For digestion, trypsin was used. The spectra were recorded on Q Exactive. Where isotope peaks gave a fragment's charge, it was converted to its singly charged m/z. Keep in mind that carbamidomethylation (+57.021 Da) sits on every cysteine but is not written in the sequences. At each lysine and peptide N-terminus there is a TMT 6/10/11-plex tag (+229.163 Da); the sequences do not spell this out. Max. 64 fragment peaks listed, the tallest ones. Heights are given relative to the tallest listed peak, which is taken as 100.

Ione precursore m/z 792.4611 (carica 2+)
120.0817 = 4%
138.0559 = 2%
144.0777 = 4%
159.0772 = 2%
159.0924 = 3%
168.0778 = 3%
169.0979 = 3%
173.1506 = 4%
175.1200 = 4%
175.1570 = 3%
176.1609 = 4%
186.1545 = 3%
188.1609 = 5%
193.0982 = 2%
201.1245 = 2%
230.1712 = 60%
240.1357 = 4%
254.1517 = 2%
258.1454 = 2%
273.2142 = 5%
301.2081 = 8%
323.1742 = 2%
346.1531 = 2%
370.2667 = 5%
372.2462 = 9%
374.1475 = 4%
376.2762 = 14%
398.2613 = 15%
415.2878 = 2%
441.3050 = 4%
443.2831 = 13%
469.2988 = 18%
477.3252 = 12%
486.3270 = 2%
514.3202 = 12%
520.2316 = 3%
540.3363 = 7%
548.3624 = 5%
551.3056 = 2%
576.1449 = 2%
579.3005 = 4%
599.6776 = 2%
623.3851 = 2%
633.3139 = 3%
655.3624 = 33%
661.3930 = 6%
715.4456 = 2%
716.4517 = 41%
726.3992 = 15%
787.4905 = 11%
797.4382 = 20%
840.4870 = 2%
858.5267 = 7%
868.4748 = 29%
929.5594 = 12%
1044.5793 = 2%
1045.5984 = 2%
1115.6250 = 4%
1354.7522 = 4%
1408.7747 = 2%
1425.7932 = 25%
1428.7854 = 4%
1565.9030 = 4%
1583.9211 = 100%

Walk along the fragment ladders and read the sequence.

Taking the precursor at m/z 792.4611 with its charge of 2+, we get a neutral mass of 1582.908 Da.

The y series goes from the C-terminus, and its starting value is water plus a proton (19.018):
y1 376.2762: +357.2584 = K(+229.16)
y2 477.3252: +101.0490 = T
y3 548.3624: +71.0372 = A
y5 716.4517: +168.0893 = a gap, perhaps A + P
y6 787.4905: +71.0388 = A
y7 858.5267: +71.0362 = A
y8 929.5594: +71.0327 = A
y? 1115.6250: +186.0656 = a gap, perhaps W, or A + D, or E + G
What remains between the final y ion and the whole peptide (MH+)? 468.29 = residues not identified by this step

b ions read from the N-terminal end; the starting point is a proton (1.007):
b2 398.2613: +397.2540 = a gap, perhaps A + P, after taking off the terminal +229.16
b3 469.2988: +71.0375 = A
b4 540.3363: +71.0375 = A
b5 655.3624: +115.0261 = D
b6 726.3992: +71.0368 = A
b7 797.4382: +71.0390 = A
b8 868.4748: +71.0366 = A

Together the steps give [gap 397.2540]AADAAA[gap 168.0893]ATK, with each open stretch written as its mass.

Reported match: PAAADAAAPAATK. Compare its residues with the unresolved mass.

(+229.16)-PA weighs 397.253, for the gap of 397.2540.
PA weighs 168.090, for the gap of 168.0893.
The whole peptide comes to 1582.908 Da, against 1582.908 measured.

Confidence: very high
Fragment ions: 1583.92 = precursor; 230.17 = whole tag; 716.45 = y5; 655.36 = b5; 868.47 = b8; 797.44 = b7; 469.30 = b3; 726.40 = b6; 398.26 = b2; 376.28 = y1; 477.33 = y2; 929.56 = y8; 787.49 = y6; 858.53 = y7; 540.34 = b4; 370.27 = a2; 548.36 = y3; 240.14 = int. AAP; 1115.63 = y10; 441.31 = a3; 169.10 = int. AP